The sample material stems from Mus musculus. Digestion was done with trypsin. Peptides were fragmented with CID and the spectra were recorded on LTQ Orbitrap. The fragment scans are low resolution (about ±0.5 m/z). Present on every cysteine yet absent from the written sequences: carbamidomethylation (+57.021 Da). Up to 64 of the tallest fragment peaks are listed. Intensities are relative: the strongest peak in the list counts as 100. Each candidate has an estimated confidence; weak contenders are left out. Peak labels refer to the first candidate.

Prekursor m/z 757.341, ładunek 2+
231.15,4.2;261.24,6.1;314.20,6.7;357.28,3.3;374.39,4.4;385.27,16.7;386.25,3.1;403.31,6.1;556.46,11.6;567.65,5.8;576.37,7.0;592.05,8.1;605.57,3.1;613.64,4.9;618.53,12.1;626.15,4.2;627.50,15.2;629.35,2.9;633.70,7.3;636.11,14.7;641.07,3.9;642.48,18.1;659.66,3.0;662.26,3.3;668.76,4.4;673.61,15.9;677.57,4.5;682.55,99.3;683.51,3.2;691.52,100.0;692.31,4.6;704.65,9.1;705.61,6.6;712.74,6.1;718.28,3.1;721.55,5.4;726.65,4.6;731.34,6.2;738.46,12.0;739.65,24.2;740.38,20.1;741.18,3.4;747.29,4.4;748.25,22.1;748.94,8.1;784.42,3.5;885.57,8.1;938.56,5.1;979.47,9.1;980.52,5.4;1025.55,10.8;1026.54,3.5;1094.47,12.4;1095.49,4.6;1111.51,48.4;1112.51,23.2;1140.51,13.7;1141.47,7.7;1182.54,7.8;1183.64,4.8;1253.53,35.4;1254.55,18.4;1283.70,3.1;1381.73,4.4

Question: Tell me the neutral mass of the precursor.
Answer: Result 1512.667 Da; calc: (m/z − 1.00728) × 2.

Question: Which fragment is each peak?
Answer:
- y_2 +QN, 261.24
- y_3 +L, 374.39
- y_5 +SD, 576.37
- y_7 +HA, 784.42
- y_8 +T, 885.57
- y_10 +PE, 1111.51
- y_10^2+, 556.46
- y_11 +A, 1182.54
- y_11^2+, 592.05
- y_12 +T, 1283.70
- y_12^2+, 642.48
- b_2 +TE, 231.15
- b_4 +TA, 403.31
- b_9, 938.56
- b_10 +S, 1025.55
- b_11 +D, 1140.51
- b_12 +L, 1253.53
- b_12^2+, 627.50
- b_13 +Q, 1381.73
- b_13^2+, 691.52
- y_3-17, 357.28
- y_10-17, 1094.47
- b_3-18, 314.20
- b_4-18, 385.27
- b_12-18^2+, 618.53
- b_13-18^2+, 682.55
- precursor-18^2+, 748.25
- b_4-18 isotope, 386.25
- b_10 isotope, 1026.54
- y_10-17 isotope, 1095.49
- y_10 isotope, 1112.51
- b_11 isotope, 1141.47
- y_11 isotope, 1183.64
- b_12 isotope, 1254.55

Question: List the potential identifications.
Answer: TETAPETHASDLQN
Assignment confidence: 99%

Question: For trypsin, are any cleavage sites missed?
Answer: None present.

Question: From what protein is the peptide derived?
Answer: A-kinase anchor protein 12 (Akap12, Q9WTQ5), residues 1524 to 1537.

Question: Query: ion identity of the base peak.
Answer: That's b_13^2+ at m/z 691.52, in other words the first 13 residues (TETAPETHASDLQ), charge 2+.